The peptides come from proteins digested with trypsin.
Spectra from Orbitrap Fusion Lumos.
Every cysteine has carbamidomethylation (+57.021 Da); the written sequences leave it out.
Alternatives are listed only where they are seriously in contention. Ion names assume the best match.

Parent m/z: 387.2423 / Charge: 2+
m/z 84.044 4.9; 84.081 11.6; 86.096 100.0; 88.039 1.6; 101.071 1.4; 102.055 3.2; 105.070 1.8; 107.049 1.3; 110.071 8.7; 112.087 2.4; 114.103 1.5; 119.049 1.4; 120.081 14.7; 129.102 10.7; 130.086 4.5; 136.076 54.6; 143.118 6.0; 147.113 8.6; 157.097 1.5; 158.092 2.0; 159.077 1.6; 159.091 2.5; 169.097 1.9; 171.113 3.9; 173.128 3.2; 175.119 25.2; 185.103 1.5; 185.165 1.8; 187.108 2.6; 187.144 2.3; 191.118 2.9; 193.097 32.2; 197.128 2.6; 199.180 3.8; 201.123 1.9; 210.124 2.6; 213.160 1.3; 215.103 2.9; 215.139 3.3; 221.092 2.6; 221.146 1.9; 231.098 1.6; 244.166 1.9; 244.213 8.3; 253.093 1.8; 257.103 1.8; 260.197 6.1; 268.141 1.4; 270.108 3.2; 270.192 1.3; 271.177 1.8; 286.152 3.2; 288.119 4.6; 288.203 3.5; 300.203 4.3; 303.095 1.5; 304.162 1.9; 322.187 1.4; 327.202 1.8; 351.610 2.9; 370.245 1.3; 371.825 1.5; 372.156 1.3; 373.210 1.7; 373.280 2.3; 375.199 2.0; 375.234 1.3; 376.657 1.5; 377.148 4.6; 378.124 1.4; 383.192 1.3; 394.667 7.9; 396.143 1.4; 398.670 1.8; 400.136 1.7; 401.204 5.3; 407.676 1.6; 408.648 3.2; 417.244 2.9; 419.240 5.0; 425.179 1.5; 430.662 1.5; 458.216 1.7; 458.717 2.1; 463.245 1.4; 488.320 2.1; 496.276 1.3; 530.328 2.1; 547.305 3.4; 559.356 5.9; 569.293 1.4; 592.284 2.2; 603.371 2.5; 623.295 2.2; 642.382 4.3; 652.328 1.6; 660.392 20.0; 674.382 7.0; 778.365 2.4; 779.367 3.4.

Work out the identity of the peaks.
y1 +K 147.113; y2 +L 260.197; y3 +I 373.280; y5 +TE 603.371; y6 +G 660.392; b2 +IG 171.113; b4 +TE 401.204; y1-H2O 129.102; y1-NH3 130.086; y6-H2O 642.382; y6-NH3++ 322.187; b4-H2O 383.192; b5-H2O 496.276; a2 143.118; a3 244.166; a4 373.210; GTE-H2O internal 270.108; GTE internal 288.119; imm E-H2O 84.044; imm K-NH3 84.081; imm L/I 86.096; imm E 102.055

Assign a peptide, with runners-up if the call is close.
IGTEILK
Conf.: 95%
Other possibilities: none

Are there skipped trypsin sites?
Missed sites: 0.